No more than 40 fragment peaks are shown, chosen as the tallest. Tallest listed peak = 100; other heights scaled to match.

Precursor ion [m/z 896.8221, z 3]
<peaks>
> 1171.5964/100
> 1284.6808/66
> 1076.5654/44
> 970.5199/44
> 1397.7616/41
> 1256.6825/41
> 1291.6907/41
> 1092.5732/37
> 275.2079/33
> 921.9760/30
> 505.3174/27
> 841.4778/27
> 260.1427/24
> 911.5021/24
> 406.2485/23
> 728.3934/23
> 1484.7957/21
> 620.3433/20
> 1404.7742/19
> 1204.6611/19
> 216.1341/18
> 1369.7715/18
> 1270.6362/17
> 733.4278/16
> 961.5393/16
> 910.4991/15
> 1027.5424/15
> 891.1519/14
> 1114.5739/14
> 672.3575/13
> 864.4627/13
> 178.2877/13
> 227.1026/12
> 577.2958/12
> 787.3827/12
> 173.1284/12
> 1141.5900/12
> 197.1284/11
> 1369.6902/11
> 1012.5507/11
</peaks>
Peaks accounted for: y2 = 275.21; y3 = 406.25; y4 = 505.32; y5 = 620.34; y6 = 733.43; y8 = 961.54; y9 = 1076.57; y10 = 1204.66; y11 = 1291.69; y12 = 1404.77; b6 = 728.39; b7 = 841.48; b8 = 970.52; b9 = 1027.54; b10 = 1114.57; b11 = 1171.60; b12 = 1284.68; b13 = 1397.76; b14 = 1484.80; b16++ = 864.46; b17++ = 921.98; b20++ = 1092.57; b11-H2O++ = 577.30; a2 = 173.13; a12 = 1256.68; a13 = 1369.77; precursor-NH3+++ = 891.15; SK internal = 216.13; MK internal = 260.14
Candidate sequences:
1. SLLREEIEGSGILSKDDIIDVMKK (99%)
Formula: C116H202N30O40S
Matched intensity: 84%
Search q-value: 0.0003
Protein match: DNA-directed RNA polymerase subunit beta (rpoB, P0A8V4)
Taxon: Escherichia coli
Measured neutral mass: 2687.444 Da
Residues the ladder does not order: S1-E6

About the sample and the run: The sample under study is from Escherichia coli. Experimental condition: run type: fraction series; strain: K12; material: affinity pull-down eluate from cell lysate; genotype: SPA-tagged nusG; treatment: anti-FLAG pull-down, bait NusG; extract: sulfo-SDA crosslinked tryptic peptides, peptide size exclusion fraction; fraction: SEC fraction 07. Proteolytic enzyme: trypsin. Note that the instrument was Orbitrap Fusion Lumos.